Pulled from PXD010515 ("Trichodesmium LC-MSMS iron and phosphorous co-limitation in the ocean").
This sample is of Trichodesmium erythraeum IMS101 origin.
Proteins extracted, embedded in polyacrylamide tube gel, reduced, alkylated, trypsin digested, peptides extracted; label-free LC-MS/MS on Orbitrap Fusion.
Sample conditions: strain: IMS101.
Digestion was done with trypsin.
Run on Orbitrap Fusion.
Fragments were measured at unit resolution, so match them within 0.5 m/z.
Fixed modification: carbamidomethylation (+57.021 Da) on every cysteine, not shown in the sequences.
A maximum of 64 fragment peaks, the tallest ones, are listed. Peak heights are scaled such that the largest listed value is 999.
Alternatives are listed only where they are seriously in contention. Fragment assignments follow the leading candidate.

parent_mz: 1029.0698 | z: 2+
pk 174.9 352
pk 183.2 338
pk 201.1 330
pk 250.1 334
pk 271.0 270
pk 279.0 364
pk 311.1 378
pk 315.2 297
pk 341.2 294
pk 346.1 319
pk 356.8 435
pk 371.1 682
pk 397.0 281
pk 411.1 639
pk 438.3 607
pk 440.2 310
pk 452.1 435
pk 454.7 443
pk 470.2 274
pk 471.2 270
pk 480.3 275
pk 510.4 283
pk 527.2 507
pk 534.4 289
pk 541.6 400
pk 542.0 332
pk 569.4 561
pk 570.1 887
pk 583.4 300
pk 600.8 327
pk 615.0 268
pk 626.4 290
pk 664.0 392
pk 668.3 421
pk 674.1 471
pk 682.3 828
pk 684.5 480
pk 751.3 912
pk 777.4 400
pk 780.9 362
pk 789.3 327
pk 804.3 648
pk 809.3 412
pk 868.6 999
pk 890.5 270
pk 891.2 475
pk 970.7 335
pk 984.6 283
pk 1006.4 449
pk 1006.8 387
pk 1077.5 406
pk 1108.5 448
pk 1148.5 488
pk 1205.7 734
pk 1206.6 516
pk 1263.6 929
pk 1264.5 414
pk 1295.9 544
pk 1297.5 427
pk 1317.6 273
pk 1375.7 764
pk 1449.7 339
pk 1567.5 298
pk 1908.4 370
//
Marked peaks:
470.2 a5
480.3 b5-H2O
569.4 b6
682.3 b7
777.4 y7
890.5 y8
1205.7 y11
1206.6 y11 M+1
1375.7 y13
Call: VADLVAILGSIDIIMGSVDR - good, 90%
Modifications: none
Formula: C90H157N23O29S
Calculated monoisotopic mass: 2056.1238 Da
Mass error: +0.6 ppm
Explained intensity: 16%
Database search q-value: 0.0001
From protein: NAD(P)H-quinone oxidoreductase subunit H (ndhH, Q10VG2)
Species: Trichodesmium erythraeum
Neutral mass: 2056.125 Da